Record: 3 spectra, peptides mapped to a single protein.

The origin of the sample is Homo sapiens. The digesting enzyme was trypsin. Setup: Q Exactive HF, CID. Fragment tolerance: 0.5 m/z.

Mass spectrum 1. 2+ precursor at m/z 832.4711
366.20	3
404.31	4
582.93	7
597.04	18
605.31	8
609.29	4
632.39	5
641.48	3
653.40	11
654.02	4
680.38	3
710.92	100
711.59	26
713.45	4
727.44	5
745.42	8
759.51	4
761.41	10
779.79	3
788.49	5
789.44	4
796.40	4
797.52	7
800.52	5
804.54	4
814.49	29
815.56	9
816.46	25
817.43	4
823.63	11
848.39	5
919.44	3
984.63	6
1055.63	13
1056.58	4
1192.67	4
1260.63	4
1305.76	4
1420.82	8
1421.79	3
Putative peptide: (tmtpro)-VVEIAPAAHLDPQ
ID confidence: 99%
Other possibilities: -
Matched peaks: 710.92: b11++, 816.46: b5, 597.04: b9++, 1055.63: b8, 653.40: b10++, 823.63: precursor-H2O++, 1420.82: b11, 745.42: b4, 984.63: b7, 632.39: b3, 848.39: y8, 788.49: a5, 727.44: b4-H2O, 1260.63: y12, 817.43: b5 isotope, 404.31: b1, 1192.67: b9, 759.51: b12++, 1056.58: b8 isotope, 1305.76: b10, 609.29: y5, 919.44: y9, 1421.79: b11 isotope, 680.38: y6

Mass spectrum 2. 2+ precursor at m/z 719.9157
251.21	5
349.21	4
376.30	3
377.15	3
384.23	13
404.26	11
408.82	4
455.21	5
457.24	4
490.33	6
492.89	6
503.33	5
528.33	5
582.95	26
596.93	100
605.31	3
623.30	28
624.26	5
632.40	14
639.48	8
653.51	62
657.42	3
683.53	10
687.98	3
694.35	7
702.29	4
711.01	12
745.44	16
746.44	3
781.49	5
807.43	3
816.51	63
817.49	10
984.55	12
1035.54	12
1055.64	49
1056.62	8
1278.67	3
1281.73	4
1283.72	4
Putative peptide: (tmtpro)-VVEIAPAAHLD
ID confidence: 99%
Other possibilities: -
Matched peaks: 596.93: b9++, 816.51: b5, 653.51: b10++, 1055.64: b8, 623.30: y6, 745.44: b4, 632.40: b3, 384.23: y3, 1035.54: y10, 984.55: b7, 711.01: precursor-H2O++, 404.26: b1, 817.49: b5 isotope, 1056.62: b8 isotope, 694.35: y7, 503.33: b2, 624.26: y6 isotope, 455.21: y4, 376.30: a1, 807.43: y8, 605.31: y6-H2O, 746.44: b4 isotope

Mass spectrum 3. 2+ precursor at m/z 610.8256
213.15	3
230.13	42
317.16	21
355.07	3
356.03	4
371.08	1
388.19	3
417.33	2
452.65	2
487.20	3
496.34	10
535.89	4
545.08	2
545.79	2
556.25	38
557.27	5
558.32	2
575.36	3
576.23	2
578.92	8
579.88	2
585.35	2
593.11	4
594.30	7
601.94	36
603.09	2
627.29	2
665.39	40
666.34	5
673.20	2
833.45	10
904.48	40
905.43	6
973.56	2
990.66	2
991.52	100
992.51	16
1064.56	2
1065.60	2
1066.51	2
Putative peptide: (tmtpro)-TSTAPAASPN
ID confidence: 99%
Other possibilities: -
Matched peaks: 991.52: b8, 230.13: y2, 665.39: b4, 904.48: b7, 556.25: y6, 601.94: precursor-H2O++, 317.16: y3, 992.51: b8 isotope, 833.45: b6, 594.30: b3, 905.43: b7 isotope, 666.34: b4 isotope, 557.27: y6 isotope, 388.19: y4, 213.15: y2-NH3, 973.56: b8-H2O

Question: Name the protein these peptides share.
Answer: Pyruvate carboxylase, mitochondrial (PC, P11498).

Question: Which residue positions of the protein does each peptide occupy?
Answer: TSTAPAASPN (19-28), VVEIAPAAHLD (274-284), VVEIAPAAHLDPQ (274-286).

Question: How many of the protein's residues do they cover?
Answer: covered=23; length=1178 residues; coverage=2%